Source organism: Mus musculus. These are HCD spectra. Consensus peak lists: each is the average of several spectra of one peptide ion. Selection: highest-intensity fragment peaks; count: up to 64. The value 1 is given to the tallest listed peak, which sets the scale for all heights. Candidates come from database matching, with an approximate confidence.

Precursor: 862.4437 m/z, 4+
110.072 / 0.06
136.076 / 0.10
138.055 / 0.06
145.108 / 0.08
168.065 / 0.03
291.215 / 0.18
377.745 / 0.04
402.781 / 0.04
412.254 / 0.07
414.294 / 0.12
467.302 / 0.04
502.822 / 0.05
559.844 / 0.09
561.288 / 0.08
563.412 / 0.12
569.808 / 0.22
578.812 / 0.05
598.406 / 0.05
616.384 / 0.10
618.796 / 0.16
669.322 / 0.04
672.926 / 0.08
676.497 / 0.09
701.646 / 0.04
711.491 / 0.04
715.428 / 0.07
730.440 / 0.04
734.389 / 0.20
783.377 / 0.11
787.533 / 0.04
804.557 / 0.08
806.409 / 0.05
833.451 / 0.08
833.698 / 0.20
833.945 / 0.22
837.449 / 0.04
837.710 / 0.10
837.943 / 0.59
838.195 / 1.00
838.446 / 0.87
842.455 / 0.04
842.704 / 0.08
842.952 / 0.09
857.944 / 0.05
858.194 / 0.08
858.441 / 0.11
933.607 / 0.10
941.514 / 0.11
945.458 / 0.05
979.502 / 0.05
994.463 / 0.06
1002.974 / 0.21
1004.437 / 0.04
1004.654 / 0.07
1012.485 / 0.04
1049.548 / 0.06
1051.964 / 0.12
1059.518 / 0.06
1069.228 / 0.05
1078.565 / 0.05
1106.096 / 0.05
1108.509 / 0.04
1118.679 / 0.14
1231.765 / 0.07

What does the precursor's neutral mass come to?
(m/z − 1.00728) × 4 = 3445.746 Da.

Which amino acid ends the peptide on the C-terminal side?
The residue is lysine (K).

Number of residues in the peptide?
Length: 26 residues.

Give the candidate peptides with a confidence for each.
[iTRAQ4plex]-LRPSRS[Phospho]AEDLTDGSYDDILNAEQLK[iTRAQ4plex]K[iTRAQ4plex] (probable); or [iTRAQ4plex]-LRPS[Phospho]RSAEDLTDGSYDDILNAEQLK[iTRAQ4plex]K[iTRAQ4plex] (unlikely)
The doubt is over which residue is modified.

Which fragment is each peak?
136.08 (immonium Y) | 145.11 (tag ion) | 291.22 (y1) | 377.75 (b5++) | 402.78 (y4++) | 412.25 (b6-H3PO4++) | 414.29 (b2) | 467.30 (y5++) | 502.82 (y6++) | 559.84 (y7++) | 561.29 (b8++) | 563.41 (y2) | 569.81 (b9-H3PO4++) | 616.38 (y8++) | 618.80 (b9++) | 672.93 (y9++) | 676.50 (y3) | 701.65 (b17+++) | 730.44 (y10++) | 734.39 (b12-H3PO4++) | 783.38 (b12++) | 787.53 (y4-NH3) | 804.56 (y4) | 806.41 (b14-H3PO4++) | 837.94 (prec-H3PO4++++) | 838.20 (prec-H3PO4++++ isotope) | 838.45 (prec-H3PO4++++ 2nd isotope) | 857.94 (prec-H2O++++) | 858.19 (prec-NH3++++) | 858.44 (prec-NH3++++ isotope) | 933.61 (y5) | 941.51 (y14++) | 945.46 (b16-H3PO4++) | 1002.97 (b17-H3PO4++) | 1049.55 (y16++) | 1051.96 (b17++) | 1059.52 (b18-H3PO4++) | 1106.10 (y17++) | 1108.51 (b18++) | 1118.68 (y7) | 1231.77 (y8)

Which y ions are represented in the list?
y1, y2, y3, y4, y5, y6, y7, y8, y9, y10, y14, y16 and y17.

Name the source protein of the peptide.
Armadillo repeat-containing protein 10 (Armc10, Q9D0L7), residues 38 to 63.

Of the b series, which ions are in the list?
b2, b5, b8, b9, b12, b17 and b18.